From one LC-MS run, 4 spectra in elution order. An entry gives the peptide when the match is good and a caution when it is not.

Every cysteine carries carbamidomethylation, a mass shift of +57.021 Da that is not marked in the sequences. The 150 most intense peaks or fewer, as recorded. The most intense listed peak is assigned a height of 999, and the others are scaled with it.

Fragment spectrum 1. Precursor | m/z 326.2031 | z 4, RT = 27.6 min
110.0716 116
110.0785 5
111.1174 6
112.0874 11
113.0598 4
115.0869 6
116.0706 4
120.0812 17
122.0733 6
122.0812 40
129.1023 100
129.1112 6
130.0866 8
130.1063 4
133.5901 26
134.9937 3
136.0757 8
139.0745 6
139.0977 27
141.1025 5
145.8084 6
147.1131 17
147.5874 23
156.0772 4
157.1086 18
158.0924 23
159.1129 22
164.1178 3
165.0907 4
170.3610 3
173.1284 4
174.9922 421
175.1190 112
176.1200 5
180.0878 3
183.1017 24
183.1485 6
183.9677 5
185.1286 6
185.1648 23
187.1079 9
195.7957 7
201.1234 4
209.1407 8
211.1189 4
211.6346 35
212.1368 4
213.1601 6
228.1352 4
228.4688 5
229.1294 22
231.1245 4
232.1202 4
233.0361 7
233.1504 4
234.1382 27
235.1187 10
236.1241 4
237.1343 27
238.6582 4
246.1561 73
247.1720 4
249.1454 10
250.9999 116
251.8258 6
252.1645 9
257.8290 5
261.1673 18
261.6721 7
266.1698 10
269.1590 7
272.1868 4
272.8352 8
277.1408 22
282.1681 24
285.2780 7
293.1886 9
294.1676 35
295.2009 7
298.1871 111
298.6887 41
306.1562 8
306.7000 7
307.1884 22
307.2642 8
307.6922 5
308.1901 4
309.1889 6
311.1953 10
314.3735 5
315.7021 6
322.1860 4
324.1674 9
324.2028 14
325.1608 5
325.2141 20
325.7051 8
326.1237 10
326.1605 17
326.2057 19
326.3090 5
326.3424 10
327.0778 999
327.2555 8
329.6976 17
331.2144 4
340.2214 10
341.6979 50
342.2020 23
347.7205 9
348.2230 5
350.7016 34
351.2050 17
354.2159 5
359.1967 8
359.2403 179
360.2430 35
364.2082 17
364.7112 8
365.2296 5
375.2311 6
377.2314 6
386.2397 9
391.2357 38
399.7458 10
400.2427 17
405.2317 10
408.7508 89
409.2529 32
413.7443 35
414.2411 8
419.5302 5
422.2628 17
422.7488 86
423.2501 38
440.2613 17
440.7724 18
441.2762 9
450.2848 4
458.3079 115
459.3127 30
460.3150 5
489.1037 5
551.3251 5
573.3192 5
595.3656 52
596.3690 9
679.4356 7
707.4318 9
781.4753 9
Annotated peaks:
- immonium H, 110.0716
- immonium R-NH3, 112.0874
- a1, 129.1112
- b2-NH3 2+, 139.0745
- b2 2+, 147.5874
- y1-H2O, 157.1086
- y1-NH3, 158.0924
- int. VS-CO, 159.1129
- y1, 175.1190
- y1 M+1, 176.1200
- int. LA, 185.1286
- int. VL-CO, 185.1648
- int. VS, 187.1079
- int. VH-CO, 209.1407
- b3 2+, 211.6346
- b3 2+ M+1, 212.1368
- int. VL, 213.1601
- y2-NH3, 229.1294
- int. VH, 237.1343
- y2, 246.1561
- b4-H2O 2+, 252.1645
- b4 2+, 261.1673
- a2, 266.1698
- b2-NH3, 277.1408
- b7 3+, 282.1681
- b2, 294.1676
- y5 2+, 298.1871
- y5 2+ M+1, 298.6887
- int. SVH-H2O, 306.1562
- int. SVH, 324.1674
- prec 4+, 326.2057
- y6 2+, 347.7205
- y6 2+ M+1, 348.2230
- b6 2+, 354.2159
- y3, 359.2403
- y3 M+1, 360.2430
- int. HKV, 365.2296
- y7 2+, 391.2357
- b3-NH3, 405.2317
- b7-H2O 2+, 413.7443
- b3, 422.2628
- b7 2+, 422.7488
- b7 2+ M+1, 423.2501
- y8 2+, 440.7724
- y8 2+ M+1, 441.2762
- y4, 458.3079
- y4 M+1, 459.3127
- y4 M+2, 460.3150
- y5, 595.3656
- y5 M+1, 596.3690
- a6, 679.4356
- b6, 707.4318
- y7, 781.4753
Best hit: RHKVSVHVLAR [confident]
Protein's organism: Homo sapiens; Precursor neutral mass: 1300.783 Da

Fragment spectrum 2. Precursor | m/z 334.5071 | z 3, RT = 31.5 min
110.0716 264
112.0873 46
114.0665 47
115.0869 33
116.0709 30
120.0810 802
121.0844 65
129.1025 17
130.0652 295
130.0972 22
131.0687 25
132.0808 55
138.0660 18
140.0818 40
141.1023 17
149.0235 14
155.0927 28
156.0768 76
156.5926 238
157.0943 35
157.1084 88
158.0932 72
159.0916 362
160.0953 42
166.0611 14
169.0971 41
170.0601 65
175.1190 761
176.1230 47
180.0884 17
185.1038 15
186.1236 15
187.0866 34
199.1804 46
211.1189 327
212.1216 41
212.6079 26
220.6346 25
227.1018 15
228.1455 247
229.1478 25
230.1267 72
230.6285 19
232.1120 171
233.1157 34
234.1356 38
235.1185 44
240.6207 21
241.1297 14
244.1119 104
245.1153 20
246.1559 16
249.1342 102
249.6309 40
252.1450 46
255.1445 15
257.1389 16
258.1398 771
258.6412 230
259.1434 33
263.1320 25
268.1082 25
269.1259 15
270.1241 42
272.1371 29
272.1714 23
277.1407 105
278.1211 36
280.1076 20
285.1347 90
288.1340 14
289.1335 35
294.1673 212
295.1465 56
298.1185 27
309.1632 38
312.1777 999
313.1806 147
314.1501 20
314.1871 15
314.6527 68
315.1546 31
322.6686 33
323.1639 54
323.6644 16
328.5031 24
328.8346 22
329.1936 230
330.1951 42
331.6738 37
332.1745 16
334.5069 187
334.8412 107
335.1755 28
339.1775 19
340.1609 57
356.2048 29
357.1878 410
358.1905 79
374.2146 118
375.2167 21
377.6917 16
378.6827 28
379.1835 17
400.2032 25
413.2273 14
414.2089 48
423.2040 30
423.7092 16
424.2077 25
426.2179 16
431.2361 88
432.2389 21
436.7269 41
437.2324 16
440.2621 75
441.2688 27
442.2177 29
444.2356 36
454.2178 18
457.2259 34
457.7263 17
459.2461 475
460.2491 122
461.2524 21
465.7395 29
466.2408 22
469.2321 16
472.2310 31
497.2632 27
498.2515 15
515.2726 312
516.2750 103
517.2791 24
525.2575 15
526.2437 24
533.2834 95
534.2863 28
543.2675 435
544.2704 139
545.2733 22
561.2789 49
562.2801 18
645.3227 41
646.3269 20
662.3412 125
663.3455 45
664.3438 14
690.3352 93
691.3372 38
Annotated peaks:
- immonium H, 110.0716
- immonium R-NH3, 112.0873
- immonium F, 120.0810
- immonium F M+1, 121.0844
- y2 2+, 156.5926
- y2 2+ M+1, 157.0943
- y1-H2O, 157.1084
- y1-NH3, 158.0932
- immonium W, 159.0916
- immonium W M+1, 160.0953
- y1, 175.1190
- y1 M+1, 176.1230
- b2-NH3, 211.1189
- b2-NH3 M+1, 212.1216
- b2, 228.1455
- b2 M+1, 229.1478
- y3 2+, 230.1267
- y3 2+ M+1, 230.6285
- int. FH-CO, 257.1389
- b4-H2O 2+, 263.1320
- b4 2+, 272.1371
- int. FH, 285.1347
- y2-H2O, 294.1673
- y2, 312.1777
- y2 M+1, 313.1806
- y2 M+2, 314.1871
- y4-NH3 2+, 314.6527
- y4-NH3 2+ M+1, 315.1546
- y4 2+, 323.1639
- y4 2+ M+1, 323.6644
- prec-H2O 3+, 328.5031
- prec-H2O 3+ M+1, 328.8346
- a3, 329.1936
- a3 M+1, 330.1951
- prec 3+, 334.5069
- prec 3+ M+1, 334.8412
- prec 3+ M+2, 335.1755
- b3-H2O, 339.1775
- b3-NH3, 340.1609
- b3, 357.1878
- b3 M+1, 358.1905
- y5-H2O 2+, 378.6827
- y5-H2O 2+ M+1, 379.1835
- y3-NH3, 442.2177
- int. REW-H2O, 454.2178
- y6-NH3 2+, 457.2259
- y6-NH3 2+ M+1, 457.7263
- y3, 459.2461
- y3 M+1, 460.2491
- y3 M+2, 461.2524
- y6 2+, 465.7395
- y6 2+ M+1, 466.2408
- int. REW, 472.2310
- a4, 515.2726
- a4 M+1, 516.2750
- a4 M+2, 517.2791
- b4-H2O, 525.2575
- b4-NH3, 526.2437
- b4, 543.2675
- b4 M+1, 544.2704
- b4 M+2, 545.2733
- y4, 645.3227
- y4 M+1, 646.3269
- a5, 662.3412
- a5 M+1, 663.3455
- a5 M+2, 664.3438
- b5, 690.3352
- b5 M+1, 691.3372
Best hit: AREWFHR [confident]
Protein's organism: Homo sapiens; Precursor neutral mass: 1000.499 Da

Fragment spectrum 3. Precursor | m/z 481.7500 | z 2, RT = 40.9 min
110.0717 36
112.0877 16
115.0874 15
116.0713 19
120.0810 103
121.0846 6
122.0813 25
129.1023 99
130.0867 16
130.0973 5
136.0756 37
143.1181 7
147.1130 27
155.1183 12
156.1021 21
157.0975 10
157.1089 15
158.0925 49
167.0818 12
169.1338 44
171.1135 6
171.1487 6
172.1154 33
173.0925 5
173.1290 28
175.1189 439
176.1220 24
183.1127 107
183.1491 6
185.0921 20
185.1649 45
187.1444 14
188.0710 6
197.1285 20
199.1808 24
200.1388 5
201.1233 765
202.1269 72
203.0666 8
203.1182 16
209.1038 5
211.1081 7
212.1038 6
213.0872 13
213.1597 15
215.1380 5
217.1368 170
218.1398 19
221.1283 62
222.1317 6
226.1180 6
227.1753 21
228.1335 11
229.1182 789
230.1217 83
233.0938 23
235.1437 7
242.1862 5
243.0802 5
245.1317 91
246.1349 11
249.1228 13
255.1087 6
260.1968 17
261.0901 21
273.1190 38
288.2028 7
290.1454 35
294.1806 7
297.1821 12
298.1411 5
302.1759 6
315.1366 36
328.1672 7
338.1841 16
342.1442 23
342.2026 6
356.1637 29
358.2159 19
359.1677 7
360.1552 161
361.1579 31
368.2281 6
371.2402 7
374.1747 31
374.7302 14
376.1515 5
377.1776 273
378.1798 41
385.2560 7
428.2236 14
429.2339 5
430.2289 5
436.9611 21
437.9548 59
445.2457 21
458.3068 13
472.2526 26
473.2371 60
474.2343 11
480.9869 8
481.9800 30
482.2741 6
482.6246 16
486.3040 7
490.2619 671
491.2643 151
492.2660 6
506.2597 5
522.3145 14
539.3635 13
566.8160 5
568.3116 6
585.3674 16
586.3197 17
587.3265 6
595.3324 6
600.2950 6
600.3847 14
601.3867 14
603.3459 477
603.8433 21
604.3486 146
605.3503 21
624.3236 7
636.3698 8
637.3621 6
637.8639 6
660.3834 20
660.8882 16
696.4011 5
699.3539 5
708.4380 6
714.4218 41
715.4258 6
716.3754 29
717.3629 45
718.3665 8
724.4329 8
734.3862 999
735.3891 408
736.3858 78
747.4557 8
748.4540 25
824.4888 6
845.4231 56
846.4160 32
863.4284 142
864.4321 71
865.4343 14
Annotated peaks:
- immonium R-NH3, 112.0877
- y1-H2O, 157.1089
- y1-NH3, 158.0925
- y1, 175.1189
- y1 M+1, 176.1220
- int. LL-CO, 199.1808
- a2, 201.1233
- a2 M+1, 202.1269
- int. SD, 203.0666
- b2-H2O, 211.1081
- int. ML-CO, 217.1368
- int. ML-CO M+1, 218.1398
- int. LL, 227.1753
- b2, 229.1182
- b2 M+1, 230.1217
- int. Q(deam)M-CO, 233.0938
- int. ML, 245.1317
- int. ML M+1, 246.1349
- int. Q(deam)M, 261.0901
- y2-NH3, 273.1190
- y2, 290.1454
- y5 2+, 302.1759
- b3-H2O, 342.1442
- int. MLL, 358.2159
- y3-H2O, 359.1677
- b3, 360.1552
- b3 M+1, 361.1579
- int. Q(deam)ML, 374.1747
- y3, 377.1776
- y3 M+1, 378.1798
- int. LLSD, 429.2339
- int. MLLS, 445.2457
- y4-H2O, 472.2526
- y4, 490.2619
- y4 M+1, 491.2643
- y4 M+2, 492.2660
- b5-H2O, 568.3116
- y5, 603.3459
- y5 M+1, 604.3486
- y5 M+2, 605.3503
- y6-H2O, 716.3754
- y6-NH3, 717.3629
- y6-NH3 M+1, 718.3665
- y6, 734.3862
- y6 M+1, 735.3891
- y6 M+2, 736.3858
- y7-H2O, 845.4231
- y7, 863.4284
- y7 M+1, 864.4321
- y7 M+2, 865.4343
Best hit: VQ(deam)MLLSDR [fairly confident]
Protein's organism: Homo sapiens; Precursor neutral mass: 961.485 Da

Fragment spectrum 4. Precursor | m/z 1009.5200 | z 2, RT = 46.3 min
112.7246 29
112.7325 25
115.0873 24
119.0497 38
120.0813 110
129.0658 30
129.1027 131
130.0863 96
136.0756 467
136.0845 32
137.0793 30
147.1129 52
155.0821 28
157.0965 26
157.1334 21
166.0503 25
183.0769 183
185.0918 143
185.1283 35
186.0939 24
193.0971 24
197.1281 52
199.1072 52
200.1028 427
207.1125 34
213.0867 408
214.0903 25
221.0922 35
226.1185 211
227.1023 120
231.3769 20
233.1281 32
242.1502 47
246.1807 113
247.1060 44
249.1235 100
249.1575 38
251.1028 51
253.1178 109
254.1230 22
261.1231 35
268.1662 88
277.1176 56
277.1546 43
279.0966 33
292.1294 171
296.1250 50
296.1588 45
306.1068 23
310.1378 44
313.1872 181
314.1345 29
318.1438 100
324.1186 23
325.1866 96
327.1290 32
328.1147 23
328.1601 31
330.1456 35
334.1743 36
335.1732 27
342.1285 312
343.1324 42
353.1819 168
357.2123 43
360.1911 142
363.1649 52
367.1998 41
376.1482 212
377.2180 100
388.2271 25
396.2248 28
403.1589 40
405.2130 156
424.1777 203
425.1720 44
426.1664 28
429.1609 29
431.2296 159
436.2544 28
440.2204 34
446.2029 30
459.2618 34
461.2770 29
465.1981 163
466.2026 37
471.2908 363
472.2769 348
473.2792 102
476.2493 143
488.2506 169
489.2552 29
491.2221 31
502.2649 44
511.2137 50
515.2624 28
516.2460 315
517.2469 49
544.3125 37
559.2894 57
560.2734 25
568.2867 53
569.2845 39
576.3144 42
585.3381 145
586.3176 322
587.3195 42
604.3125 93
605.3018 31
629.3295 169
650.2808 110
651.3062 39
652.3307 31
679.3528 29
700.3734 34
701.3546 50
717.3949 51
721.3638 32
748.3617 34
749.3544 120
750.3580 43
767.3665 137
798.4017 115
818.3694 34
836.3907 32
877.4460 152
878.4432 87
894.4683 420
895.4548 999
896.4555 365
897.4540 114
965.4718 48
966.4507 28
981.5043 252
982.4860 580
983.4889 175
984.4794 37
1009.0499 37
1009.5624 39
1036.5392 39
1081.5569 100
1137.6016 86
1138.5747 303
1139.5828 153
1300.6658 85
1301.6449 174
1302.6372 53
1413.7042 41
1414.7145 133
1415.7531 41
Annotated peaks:
- int. AG, 129.0658
- y1-H2O, 129.1027
- y1-NH3, 130.0863
- immonium Y, 136.0756
- immonium Y M+1, 137.0793
- y1, 147.1129
- int. GV, 157.0965
- int. IA-CO, 157.1334
- b2-NH3, 183.0769
- int. SP, 185.0918
- int. IA, 185.1283
- int. SP M+1, 186.0939
- int. GY-CO, 193.0971
- b2, 200.1028
- int. PD, 213.0867
- int. PD M+1, 214.0903
- int. GY, 221.0922
- int. PQ, 226.1185
- int. QI, 242.1502
- y2, 246.1807
- int. YL-CO, 249.1575
- int. YL, 277.1546
- int. AGY, 292.1294
- b3-NH3, 296.1588
- int. PPD, 310.1378
- b3, 313.1872
- int. PQV, 325.1866
- int. PDN(deam), 328.1147
- int. GYL, 334.1743
- y3-NH3, 357.2123
- b4-NH3, 367.1998
- int. IAGY, 405.2130
- int. YLY, 440.2204
- y4, 471.2908
- a6, 576.3144
- y5, 586.3176
- y5 M+1, 587.3195
- b6, 604.3125
- int. PPDN(deam)PQ, 650.2808
- b7-NH3, 700.3734
- y6, 701.3546
- b7, 717.3949
- y7, 798.4017
- y8-H2O, 877.4460
- y8-H2O M+1, 878.4432
- y8, 895.4548
- y8 M+1, 896.4555
- y8 M+2, 897.4540
- y9-NH3, 965.4718
- y9, 982.4860
- y9 M+1, 983.4889
- b10, 1036.5392
- y10, 1081.5569
- y11, 1138.5747
- y11 M+1, 1139.5828
- b13-NH3, 1300.6658
- y12, 1301.6449
- y12 M+1, 1302.6372
- y13, 1414.7145
Best hit: AQIAGYLYGVSPPDN(deam)PQVK [leaning]; else AQIAGYLYGVSPPDNPQ(deam)VK [doubtful]
Localization is not certain.
Protein's organism: Homo sapiens; Precursor neutral mass: 2017.025 Da

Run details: Species of origin: Homo sapiens. Protease used: trypsin. Fragmentation method: HCD.